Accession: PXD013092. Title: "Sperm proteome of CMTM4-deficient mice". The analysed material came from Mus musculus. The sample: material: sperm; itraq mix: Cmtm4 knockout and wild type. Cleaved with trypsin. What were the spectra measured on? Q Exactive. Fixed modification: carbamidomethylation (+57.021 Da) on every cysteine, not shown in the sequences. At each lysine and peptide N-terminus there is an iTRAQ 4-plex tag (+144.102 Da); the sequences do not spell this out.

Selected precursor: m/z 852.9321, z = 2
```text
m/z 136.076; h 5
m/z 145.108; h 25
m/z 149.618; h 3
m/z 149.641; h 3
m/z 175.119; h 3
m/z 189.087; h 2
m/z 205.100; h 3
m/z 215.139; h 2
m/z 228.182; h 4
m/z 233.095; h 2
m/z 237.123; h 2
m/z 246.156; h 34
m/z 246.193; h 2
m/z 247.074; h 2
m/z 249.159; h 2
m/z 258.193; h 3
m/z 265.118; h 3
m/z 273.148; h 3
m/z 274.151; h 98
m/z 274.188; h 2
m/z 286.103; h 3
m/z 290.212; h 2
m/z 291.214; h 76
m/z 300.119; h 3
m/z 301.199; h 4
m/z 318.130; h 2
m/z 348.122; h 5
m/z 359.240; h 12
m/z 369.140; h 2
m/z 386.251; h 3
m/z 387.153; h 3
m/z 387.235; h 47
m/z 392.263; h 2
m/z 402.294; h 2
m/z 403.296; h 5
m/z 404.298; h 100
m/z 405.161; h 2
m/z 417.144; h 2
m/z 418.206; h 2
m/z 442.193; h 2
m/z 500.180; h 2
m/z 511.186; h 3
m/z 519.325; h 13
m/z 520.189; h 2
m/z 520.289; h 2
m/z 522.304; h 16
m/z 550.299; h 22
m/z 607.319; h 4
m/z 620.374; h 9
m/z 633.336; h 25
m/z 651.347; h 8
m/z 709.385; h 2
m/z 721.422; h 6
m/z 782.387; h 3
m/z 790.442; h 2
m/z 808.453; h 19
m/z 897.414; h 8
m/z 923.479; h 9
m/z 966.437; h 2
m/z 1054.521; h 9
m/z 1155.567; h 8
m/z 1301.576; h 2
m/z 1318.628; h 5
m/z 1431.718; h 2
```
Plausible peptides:
* EIYTMDSTTDIK [near certain]
Modifications: only the fixed ones
Precursor error: -2.0 ppm
Bonds covered: 11 of 11
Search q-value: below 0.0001
Protein: Lysosome-associated membrane glycoprotein 1 (Lamp1, P11438)
Residues: 129-140
Measured neutral mass: 1703.850 Da
Fragment ions:
imm. Y 136.076
cleaved tag 145.108
internal ST 189.087
internal TM-CO 205.100
internal TM 233.095
internal YT-CO 237.123
a1 246.156
internal MD 247.074
internal YT 265.118
b1 274.151
y1-NH3 274.188
y1 291.214
internal TTD-H2O 300.119
internal TTD 318.130
internal TMD 348.122
a2 359.240
b2 387.235
y2 404.298
internal DSTT 405.161
internal YTMD 511.186
y3 519.325
a3 522.304
b3 550.299
y4 620.374
b4-H2O 633.336
b4 651.347
y5 721.422
b5 782.387
y6-H2O 790.442
y6 808.453
b6 897.414
y7 923.479
b7-H2O 966.437
y8 1054.521
y9 1155.567
b10 1301.576
y10 1318.628
y11 1431.718